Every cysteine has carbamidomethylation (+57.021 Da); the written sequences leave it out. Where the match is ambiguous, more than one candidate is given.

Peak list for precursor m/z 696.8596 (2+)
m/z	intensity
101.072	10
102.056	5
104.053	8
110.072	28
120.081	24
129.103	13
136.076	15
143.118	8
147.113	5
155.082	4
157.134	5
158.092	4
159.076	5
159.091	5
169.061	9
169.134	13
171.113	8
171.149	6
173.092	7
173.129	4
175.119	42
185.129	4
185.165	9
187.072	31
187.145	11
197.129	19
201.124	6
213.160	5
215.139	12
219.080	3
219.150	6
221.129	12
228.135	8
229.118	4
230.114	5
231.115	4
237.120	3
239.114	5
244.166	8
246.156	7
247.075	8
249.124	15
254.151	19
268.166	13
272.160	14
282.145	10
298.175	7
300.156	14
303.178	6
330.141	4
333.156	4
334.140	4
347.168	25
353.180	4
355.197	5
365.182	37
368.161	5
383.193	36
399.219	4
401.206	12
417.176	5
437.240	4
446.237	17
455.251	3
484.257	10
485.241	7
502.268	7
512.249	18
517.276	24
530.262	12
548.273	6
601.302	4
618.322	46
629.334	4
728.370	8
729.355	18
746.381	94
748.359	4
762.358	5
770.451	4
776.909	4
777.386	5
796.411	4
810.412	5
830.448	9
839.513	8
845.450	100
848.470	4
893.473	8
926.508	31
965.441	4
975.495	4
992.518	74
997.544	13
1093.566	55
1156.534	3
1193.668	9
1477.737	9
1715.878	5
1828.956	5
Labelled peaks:
175.119	y1
347.168	y3
446.237	y4
517.276	y5
618.322	y6
746.381	y7
845.450	y8
992.518	y9
1093.566	y10
187.072	b2
300.156	b3
401.206	b4
548.273	b5
158.092	y1-NH3
330.141	y3-NH3
728.370	y7-H2O
729.355	y7-NH3
365.182	y7-NH3++
975.495	y9-NH3
169.061	b2-H2O
282.145	b3-H2O
383.193	b4-H2O
530.262	b5-H2O
629.334	b6-H2O
102.056	a1
159.076	a2
272.160	a3
143.118	internal GL-CO
155.082	internal TA-H2O
171.113	internal GL
173.092	internal TA
187.145	internal LT-CO
197.129	internal LT-H2O
215.139	internal LT
221.129	internal TF-CO
228.135	internal VQ
230.114	internal QT
231.115	internal TF-H2O
249.124	internal TF
101.072	imm. Q
120.081	imm. F
Likeliest peptide: EGLTFVQTAVGDR [confident, 99%]
Calculated mass: 1391.7045 Da
Precursor error: +0.1 ppm
Intensity explained: 66%
Bond coverage: 10 of 12
From protein: Phosphoglucosamine mutase (glmM, A0ABY3Z3M7)
Protein positions: 303-315
Protein's organism: Streptomyces rimosus
Neutral mass: 1391.705 Da
Order not fixed by the main ion series: E1-G2, G11-D12

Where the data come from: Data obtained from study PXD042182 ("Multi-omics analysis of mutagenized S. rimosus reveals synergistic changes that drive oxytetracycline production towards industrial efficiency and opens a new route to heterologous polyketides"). Species: Streptomyces rimosus subsp. rimosus. Digestion protease: trypsin. Which instrument? Q Exactive HF. Fragments with a clear isotope pattern were recalculated as singly charged ions.